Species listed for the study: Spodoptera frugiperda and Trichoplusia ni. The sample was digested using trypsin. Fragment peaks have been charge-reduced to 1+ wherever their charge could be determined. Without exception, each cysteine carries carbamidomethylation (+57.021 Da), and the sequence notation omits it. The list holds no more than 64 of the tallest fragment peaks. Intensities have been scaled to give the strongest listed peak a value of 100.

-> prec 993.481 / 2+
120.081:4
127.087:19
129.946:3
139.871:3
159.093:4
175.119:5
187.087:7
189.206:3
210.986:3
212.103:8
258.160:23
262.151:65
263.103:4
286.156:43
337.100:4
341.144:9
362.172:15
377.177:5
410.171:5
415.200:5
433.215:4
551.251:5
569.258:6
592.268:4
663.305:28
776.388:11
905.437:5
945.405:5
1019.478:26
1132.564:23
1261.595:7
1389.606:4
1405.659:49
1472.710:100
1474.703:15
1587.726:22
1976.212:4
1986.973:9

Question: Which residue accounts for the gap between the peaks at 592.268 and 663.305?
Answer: Gap of 71.037 observed, consistent with residue mass 71.037 for alanine (A).

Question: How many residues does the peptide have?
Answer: The peptide has 17 residues.

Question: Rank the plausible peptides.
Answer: {"VWLDPNEINEIANTN(+0.98)SR": 0.99}

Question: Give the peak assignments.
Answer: 159.093 is immonium W; 175.119 is y1; 212.103 is int(PN); 258.160 is a2; 262.151 is y2; 286.156 is b2; 341.144 is int(PNE); 377.177 is y3; 415.200 is int(WLD); 592.268 is y5; 663.305 is y6; 776.388 is y7; 905.437 is y8; 1019.478 is y9; 1132.564 is y10; 1261.595 is y11; 1472.710 is y13; 1587.726 is y14

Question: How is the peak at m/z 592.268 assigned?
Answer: The signal at m/z 592.268 is annotated y5: the last 5 residues (NTNSR), charge 1+.

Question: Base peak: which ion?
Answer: m/z 1472.710 is assigned as y13, that is, the last 13 residues (PNEINEIANTNSR), charge 1+.

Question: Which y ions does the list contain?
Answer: y1, y2, y3, y5, y6, y7, y8, y9, y10, y11, y13 and y14.